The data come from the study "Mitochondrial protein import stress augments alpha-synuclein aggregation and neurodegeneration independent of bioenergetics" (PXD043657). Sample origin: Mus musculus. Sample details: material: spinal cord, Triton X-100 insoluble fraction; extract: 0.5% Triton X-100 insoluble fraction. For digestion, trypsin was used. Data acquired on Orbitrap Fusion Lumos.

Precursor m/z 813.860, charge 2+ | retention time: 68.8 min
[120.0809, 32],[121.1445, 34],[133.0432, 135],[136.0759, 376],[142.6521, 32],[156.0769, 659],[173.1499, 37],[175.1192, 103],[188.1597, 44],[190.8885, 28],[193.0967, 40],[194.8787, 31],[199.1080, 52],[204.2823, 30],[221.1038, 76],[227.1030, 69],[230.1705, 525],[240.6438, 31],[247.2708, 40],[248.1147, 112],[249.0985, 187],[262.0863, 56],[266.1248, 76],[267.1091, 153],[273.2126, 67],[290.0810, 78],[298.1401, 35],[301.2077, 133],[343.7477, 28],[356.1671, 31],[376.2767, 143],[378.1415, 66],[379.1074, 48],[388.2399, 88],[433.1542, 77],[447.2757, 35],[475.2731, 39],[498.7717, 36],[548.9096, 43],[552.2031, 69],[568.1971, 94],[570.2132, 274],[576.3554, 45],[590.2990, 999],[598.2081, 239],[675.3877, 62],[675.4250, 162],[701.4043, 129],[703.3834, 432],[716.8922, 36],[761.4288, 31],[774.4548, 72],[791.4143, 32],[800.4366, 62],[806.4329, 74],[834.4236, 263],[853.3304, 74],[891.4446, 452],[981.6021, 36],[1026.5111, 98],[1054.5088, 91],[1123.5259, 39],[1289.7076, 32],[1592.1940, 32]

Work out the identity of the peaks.
| m/z | ion |
|---|---|
| 156.0769 | y1 |
| 301.2077 | b1 |
| 388.2399 | b2 |
| 475.2731 | b3 |
| 590.2990 | b4 |
| 703.3834 | b5 |
| 834.4236 | b6 |
| 891.4446 | b7 |
| 1054.5088 | b8 |
| 266.1248 | y2-18 |
| 267.1091 | y2-17 |
| 273.2126 | a1 |
| 447.2757 | a3 |
| 675.3877 | a5 |
| 806.4329 | a6 |
| 1026.5111 | a8 |
| 262.0863 | internal C[+57.0215]E-28 |
| 290.0810 | internal C[+57.0215]E |
| 133.0432 | imm(C(cam)) |
| 136.0759 | imm(Y) |
| 230.1705 | cleaved tag |

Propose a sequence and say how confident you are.
[+229.1629]-ASSDLMGYC[+57.0215]EQH (prob. 0.99)

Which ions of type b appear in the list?
b1, b2, b3, b4, b5, b6, b7 and b8.